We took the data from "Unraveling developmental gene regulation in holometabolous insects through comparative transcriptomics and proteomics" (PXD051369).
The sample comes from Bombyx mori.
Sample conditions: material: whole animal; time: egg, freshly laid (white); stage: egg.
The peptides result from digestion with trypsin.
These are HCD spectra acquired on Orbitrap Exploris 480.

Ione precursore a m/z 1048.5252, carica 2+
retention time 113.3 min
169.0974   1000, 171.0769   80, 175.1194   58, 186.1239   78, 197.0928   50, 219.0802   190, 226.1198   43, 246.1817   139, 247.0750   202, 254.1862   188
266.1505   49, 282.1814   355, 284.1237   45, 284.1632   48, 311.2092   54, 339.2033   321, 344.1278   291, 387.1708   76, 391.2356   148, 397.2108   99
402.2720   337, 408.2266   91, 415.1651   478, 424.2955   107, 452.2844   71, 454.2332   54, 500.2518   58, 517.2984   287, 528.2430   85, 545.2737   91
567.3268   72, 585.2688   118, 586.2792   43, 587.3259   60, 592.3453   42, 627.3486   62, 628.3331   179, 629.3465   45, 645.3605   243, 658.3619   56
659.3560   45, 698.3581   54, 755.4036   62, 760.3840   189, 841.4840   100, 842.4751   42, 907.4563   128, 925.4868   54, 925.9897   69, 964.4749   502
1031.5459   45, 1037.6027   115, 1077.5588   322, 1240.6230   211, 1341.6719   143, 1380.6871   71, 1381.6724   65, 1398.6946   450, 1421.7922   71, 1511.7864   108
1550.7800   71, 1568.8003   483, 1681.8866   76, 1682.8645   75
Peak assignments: 169.0974 [int PA] | 219.0802 [a2] | 246.1817 [y2] | 247.0750 [b2] | 282.1814 [int PAI] | 339.2033 [int PAIG] | 344.1278 [b3] | 387.1708 [a4] | 402.2720 [y4] | 415.1651 [b4] | 452.2844 [int PAIGL] | 517.2984 [y5] | 585.2688 [b6] | 628.3331 [y6-17] | 645.3605 [y6] | 698.3581 [b7] | 760.3840 [y7] | 907.4563 [y8] | 925.4868 [y18^2+] | 925.9897 [y18^2+ 13C] | 964.4749 [y9] | 1077.5588 [y10] | 1240.6230 [y11] | 1341.6719 [y12] | 1380.6871 [y13-18] | 1381.6724 [y13-17] | 1398.6946 [y13] | 1511.7864 [y14] | 1550.7800 [y15-18] | 1568.8003 [y15] | 1681.8866 [y16]
Possible sequences:
1. DMPAIGLGTYLGFDQN[+0.9840]GVVK | very strong, 99%
Molecular formula: C94H146N22O30S
Cleavages seen: 16 of 19
From protein: 3DE-3beta-reductase (101735876, A0A1B2G267)
Organism: Bombyx mori
Observed mass: 2095.036 Da
Stretches of unproven order: D1-M2, G17-V18, V19-K20